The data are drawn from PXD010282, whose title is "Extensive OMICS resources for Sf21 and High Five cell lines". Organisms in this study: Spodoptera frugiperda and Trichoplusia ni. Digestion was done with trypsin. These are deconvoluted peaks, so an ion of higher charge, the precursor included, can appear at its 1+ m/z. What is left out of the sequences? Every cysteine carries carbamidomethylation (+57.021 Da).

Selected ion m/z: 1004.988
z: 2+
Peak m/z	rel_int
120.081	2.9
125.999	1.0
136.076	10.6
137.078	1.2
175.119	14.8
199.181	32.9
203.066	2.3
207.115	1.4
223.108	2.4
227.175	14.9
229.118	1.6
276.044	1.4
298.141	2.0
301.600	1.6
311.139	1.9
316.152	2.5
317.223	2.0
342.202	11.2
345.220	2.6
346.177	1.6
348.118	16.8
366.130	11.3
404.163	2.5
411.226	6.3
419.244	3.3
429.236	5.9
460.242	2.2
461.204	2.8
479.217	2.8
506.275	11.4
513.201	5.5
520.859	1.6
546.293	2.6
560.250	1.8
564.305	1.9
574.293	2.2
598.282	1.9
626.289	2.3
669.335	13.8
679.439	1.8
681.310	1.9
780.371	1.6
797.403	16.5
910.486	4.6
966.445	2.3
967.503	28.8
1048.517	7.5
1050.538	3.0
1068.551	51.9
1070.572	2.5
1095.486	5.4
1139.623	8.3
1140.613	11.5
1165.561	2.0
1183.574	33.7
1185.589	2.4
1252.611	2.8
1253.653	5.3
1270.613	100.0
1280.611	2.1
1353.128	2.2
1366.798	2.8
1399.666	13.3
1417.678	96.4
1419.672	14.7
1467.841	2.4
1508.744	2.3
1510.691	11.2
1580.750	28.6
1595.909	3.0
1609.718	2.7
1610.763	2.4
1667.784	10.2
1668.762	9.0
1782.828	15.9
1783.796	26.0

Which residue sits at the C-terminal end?
R (arginine).

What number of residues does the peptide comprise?
Length: 17 residues.

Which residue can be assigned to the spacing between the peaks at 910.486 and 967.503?
Subtraction gives 57.017, which matches the residue mass of glycine (G) (57.021).

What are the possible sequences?
LIDSYFSDTGLQYSMIR - high, 99%

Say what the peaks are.
| m/z | ion |
|---|---|
| 120.081 | imm F |
| 136.076 | imm Y |
| 137.078 | imm Y isotope |
| 175.119 | y1 |
| 199.181 | a2 |
| 203.066 | DS internal |
| 227.175 | b2 |
| 229.118 | ID internal |
| 298.141 | IDS-H2O internal |
| 311.139 | YF internal |
| 316.152 | IDS internal |
| 342.202 | b3 |
| 348.118 | DSY-H2O internal |
| 366.130 | DSY internal |
| 411.226 | b4-H2O |
| 419.244 | y3 |
| 429.236 | b4 |
| 479.217 | IDSY internal |
| 506.275 | y4 |
| 513.201 | DSYF internal |
| 574.293 | b5-H2O |
| 669.335 | y5 |
| 780.371 | y6-NH3 |
| 797.403 | y6 |
| 910.486 | y7 |
| 967.503 | y8 |
| 1050.538 | y9-H2O |
| 1068.551 | y9 |
| 1165.561 | y10-H2O |
| 1183.574 | y10 |
| 1252.611 | y11-H2O |
| 1270.613 | y11 |
| 1399.666 | y12-H2O |
| 1417.678 | y12 |
| 1580.750 | y13 |
| 1667.784 | y14 |
| 1782.828 | y15 |

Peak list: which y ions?
y1, y3, y4, y5, y6, y7, y8, y9, y10, y11, y12, y13, y14 and y15.

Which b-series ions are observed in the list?
b2, b3 and b4.